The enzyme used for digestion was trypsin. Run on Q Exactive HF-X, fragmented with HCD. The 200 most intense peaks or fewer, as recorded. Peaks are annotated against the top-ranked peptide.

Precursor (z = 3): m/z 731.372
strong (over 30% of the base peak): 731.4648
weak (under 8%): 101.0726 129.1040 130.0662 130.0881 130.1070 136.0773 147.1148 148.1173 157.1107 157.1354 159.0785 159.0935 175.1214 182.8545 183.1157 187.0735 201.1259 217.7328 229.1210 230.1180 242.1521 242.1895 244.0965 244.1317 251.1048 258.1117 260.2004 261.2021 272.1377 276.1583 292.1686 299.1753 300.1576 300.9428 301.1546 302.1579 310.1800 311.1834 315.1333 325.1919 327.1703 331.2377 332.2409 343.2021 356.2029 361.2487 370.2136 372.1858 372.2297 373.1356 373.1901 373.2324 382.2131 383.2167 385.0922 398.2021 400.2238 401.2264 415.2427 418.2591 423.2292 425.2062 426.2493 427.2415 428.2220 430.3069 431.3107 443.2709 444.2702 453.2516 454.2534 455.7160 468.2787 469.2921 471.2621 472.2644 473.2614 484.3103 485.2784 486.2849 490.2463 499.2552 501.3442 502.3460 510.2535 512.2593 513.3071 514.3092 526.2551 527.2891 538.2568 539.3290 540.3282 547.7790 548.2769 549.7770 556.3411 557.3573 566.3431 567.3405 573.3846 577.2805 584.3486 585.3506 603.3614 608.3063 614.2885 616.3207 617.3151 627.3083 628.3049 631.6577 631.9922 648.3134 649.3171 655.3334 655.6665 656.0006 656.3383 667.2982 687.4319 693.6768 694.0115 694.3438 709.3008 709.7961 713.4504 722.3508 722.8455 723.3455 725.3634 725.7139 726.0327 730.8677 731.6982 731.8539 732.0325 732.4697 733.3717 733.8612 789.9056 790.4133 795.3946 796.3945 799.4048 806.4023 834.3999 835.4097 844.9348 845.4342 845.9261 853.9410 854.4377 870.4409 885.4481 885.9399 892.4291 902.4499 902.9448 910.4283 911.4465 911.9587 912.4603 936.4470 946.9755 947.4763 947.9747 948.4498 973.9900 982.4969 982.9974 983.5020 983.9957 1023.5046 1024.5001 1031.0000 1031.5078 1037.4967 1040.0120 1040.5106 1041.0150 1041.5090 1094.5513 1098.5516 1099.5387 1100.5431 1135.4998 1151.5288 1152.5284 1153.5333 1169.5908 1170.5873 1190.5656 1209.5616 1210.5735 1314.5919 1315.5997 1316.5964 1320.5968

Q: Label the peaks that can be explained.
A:
101.0726 Imm-Q
129.1040 y1-H2O+
130.0662 y2-NH3++
130.0881 y1-NH3+
130.1070 y1-H2O+ M+1
147.1148 y1+
148.1173 y1+ M+1
201.1259 a2+
229.1210 b2+
258.1117 int. DAA
276.1583 y2+
300.1576 b3+
315.1333 int. ADQ
398.2021 y6++
423.2292 y3+
428.2220 int. ADQL
455.7160 y7++
485.2784 int. DQLK
512.2593 y8++
538.2568 y4+
547.7790 y9++
548.2769 y9++ M+1
549.7770 b10++
614.2885 b6+
655.3334 y17+++
655.6665 y17+++ M+1
656.0006 y17+++ M+2
656.3383 y17+++ M+3
667.2982 y5+
693.6768 y18+++
694.0115 y18+++ M+1
694.3438 y18+++ M+2
725.3634 parent-H2O+++
733.3717 y12++
789.9056 y13++
790.4133 y13++ M+1
795.3946 y6+
796.3945 y6+ M+1
844.9348 y14-H2O++
845.4342 y14-NH3++
853.9410 y14++
854.4377 y14++ M+1
885.4481 b16++
892.4291 y7-H2O+
902.4499 y15-H2O++
902.9448 y15-H2O++ M+1
910.4283 y7+
911.4465 y15++
946.9755 y16++
947.4763 y16++ M+1
947.9747 y16++ M+2
973.9900 y17-NH3++
982.4969 y17++
982.9974 y17++ M+1
983.5020 y17++ M+2
983.9957 y17++ M+3
1023.5046 y8+
1024.5001 y8+ M+1
1031.0000 y18-H2O++
1031.5078 y18-H2O++ M+1
1040.0120 y18++
1040.5106 y18++ M+1
1041.0150 y18++ M+2
1041.5090 y18++ M+3
1094.5513 y9+
1098.5516 b10+
1169.5908 b11+
1170.5873 b11+ M+1
1209.5616 y10+
1210.5735 y10+ M+1
1320.5968 y11-NH3+

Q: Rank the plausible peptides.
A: IDAADQLKQDAIDKEDFEK
Confidence: very high, 99%